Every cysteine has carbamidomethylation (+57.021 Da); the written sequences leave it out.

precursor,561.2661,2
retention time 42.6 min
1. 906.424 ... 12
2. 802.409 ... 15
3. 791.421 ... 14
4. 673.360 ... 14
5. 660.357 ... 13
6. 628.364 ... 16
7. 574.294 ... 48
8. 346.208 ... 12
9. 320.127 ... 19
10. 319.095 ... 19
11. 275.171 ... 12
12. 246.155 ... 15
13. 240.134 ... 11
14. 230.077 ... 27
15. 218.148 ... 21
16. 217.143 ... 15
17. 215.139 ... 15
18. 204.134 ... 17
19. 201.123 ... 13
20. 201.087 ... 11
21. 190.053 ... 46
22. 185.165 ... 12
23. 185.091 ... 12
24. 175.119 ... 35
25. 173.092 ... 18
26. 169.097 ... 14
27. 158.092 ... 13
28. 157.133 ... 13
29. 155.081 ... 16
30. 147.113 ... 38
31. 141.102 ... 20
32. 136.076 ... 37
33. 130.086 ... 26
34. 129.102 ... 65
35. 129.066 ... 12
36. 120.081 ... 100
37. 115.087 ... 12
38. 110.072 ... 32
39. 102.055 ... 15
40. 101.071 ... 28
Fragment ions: y1 +R at 175.119; y2 +A at 246.155; y6 at 574.294; y7 +V at 673.360; y8 +E at 802.409; b3 +FGD at 320.127; y1-NH3 at 158.092; Imm-E at 102.055; Imm-F at 120.081
Best match: FGDEVGAAEAR - 99%
Bond coverage: 5 of 10; Protein match: Uncharacterized protein (D9Q98_003540, A0A9D4TTC9); Position in protein: 885-895; Neutral mass: 1120.518 Da

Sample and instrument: Sample origin: Chlorella vulgaris. Protein cleavage by trypsin. The instrument in this experiment was Q Exactive; ions were fragmented by HCD.